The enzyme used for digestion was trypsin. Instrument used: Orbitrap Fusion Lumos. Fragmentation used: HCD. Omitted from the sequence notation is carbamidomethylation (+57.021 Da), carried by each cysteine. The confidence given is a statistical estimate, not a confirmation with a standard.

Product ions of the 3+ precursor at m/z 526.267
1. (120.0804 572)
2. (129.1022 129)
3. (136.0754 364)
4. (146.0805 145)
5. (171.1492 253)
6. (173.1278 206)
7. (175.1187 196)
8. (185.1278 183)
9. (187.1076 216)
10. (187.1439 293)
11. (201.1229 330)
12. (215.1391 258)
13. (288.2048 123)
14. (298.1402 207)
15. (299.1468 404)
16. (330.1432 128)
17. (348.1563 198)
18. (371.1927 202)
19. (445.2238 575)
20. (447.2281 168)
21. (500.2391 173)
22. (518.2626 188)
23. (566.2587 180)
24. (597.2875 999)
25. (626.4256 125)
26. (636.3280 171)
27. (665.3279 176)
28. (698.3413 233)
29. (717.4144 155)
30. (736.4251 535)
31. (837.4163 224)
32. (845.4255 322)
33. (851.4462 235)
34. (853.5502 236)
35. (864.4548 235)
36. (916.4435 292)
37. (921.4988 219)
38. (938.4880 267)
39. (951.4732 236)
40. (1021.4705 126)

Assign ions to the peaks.
185.1278 (y1); 371.1927 (y3); 500.2391 (y4); 597.2875 (y5); 299.1468 (y5(2+)); 698.3413 (y6); 916.4435 (y8); 215.1391 (b2); 187.1439 (a2); 330.1432 (internal PSY-18); 348.1563 (internal PSY); 447.2281 (internal PSYV); 518.2626 (internal PSYVA); 665.3279 (internal PSYVAF); 120.0804 (immonium F); 136.0754 (immonium Y)

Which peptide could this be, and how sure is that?
1. ITPSYVAFTPEGER(+10): 0.99